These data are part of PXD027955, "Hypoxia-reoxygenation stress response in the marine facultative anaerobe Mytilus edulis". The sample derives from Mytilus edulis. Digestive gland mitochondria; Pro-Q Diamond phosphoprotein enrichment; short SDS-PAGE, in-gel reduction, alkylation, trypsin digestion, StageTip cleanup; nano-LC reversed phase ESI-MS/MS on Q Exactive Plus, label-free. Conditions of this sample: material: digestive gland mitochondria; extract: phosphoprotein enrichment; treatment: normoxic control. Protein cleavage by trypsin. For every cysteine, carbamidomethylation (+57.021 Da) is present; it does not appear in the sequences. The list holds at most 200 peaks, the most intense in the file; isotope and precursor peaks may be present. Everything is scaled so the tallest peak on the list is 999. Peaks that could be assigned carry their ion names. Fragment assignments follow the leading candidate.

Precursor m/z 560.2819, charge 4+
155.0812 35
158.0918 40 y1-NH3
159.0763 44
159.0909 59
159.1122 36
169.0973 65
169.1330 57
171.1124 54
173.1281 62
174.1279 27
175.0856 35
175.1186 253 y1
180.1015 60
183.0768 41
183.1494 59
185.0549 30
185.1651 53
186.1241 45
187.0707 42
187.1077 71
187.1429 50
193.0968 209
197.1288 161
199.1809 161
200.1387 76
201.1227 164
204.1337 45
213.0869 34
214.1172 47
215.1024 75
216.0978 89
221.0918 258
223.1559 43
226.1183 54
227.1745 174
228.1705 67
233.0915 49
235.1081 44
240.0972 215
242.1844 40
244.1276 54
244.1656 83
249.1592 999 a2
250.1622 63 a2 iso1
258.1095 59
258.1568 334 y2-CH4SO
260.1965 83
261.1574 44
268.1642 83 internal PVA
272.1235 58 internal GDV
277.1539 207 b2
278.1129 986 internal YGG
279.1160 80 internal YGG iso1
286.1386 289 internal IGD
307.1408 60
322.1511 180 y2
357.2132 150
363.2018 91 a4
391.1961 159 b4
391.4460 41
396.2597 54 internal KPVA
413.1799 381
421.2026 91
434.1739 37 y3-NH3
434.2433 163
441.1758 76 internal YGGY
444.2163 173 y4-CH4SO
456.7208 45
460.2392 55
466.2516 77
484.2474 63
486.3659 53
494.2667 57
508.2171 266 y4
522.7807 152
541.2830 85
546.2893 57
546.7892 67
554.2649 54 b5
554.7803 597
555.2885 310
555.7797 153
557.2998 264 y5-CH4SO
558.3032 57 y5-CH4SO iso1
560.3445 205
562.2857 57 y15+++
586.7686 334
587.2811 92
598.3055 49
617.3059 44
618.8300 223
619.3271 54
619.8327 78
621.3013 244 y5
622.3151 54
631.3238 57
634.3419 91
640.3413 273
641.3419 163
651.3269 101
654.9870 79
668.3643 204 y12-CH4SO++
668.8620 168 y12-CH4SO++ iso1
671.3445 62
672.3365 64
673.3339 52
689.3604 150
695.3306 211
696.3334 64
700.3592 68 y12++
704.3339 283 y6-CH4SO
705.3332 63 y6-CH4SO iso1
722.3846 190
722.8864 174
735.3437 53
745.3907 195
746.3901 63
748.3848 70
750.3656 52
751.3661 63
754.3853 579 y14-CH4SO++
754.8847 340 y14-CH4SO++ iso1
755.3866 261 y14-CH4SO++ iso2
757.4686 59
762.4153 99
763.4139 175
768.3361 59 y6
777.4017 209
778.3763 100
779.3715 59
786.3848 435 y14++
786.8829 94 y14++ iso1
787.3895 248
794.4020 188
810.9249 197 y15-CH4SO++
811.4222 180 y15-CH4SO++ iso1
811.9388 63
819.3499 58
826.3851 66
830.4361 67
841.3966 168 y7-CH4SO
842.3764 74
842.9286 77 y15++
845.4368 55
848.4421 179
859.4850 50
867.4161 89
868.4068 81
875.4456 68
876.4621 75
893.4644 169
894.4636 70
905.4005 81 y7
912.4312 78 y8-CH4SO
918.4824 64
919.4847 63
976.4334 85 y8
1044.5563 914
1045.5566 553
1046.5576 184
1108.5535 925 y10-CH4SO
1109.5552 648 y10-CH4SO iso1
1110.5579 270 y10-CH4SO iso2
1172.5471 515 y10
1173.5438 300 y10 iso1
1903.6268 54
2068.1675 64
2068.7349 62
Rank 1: IYGGYIGDVKPVAHM[+15.9949]IGEM[+15.9949]R
P(correct): 0.99
Modified residues: oxidation on M15 and oxidation on M19 | Precursor mass error: +0.5 ppm | Share of listed intensity explained: 45% | Bond coverage: 13 of 19 | Species: Mytilus edulis | Measured neutral mass: 2237.098 Da | Order taken from the database: I1-Y2, G7-D8, V9-K10, P11-V12, G17-E18